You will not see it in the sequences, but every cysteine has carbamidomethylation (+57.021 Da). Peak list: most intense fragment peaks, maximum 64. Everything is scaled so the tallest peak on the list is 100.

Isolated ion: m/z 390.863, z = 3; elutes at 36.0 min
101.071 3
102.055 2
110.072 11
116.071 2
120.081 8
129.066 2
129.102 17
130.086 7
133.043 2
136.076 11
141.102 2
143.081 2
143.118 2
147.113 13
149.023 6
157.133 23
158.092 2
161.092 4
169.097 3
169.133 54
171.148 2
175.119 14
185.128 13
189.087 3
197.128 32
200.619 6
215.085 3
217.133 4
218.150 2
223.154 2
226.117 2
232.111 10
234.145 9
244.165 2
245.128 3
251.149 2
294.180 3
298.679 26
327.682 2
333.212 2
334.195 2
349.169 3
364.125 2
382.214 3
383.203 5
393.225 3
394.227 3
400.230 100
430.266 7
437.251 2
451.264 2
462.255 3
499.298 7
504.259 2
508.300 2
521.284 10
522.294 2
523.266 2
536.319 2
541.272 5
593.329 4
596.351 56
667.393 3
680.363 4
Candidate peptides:
* NTDHIQLDSK (confidence 90%)
Modified residues: none; Formula: C48H79N15O19; Backbone bonds with an ion: 4 of 9; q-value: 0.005; Precursor neutral mass: 1169.567 Da; Order not shown by the fragments: N1-Q6
Labelled peaks: 101.071 [imm. Q], 110.072 [imm. H], 129.102 [y(1)-H2O], 130.086 [y(1)-NH3], 147.113 [y(1)], 234.145 [y(2)], 349.169 [y(3)], 462.255 [y(4)]

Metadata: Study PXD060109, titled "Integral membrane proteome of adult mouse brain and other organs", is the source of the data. The sample under study is from Mus musculus. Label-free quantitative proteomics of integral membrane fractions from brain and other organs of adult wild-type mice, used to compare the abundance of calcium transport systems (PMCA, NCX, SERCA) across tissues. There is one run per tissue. Sample details: genotype: wild type; material: lung; extract: integral membrane fraction (carbonate-extracted); time: adult. The protein sample was treated with trypsin for digestion.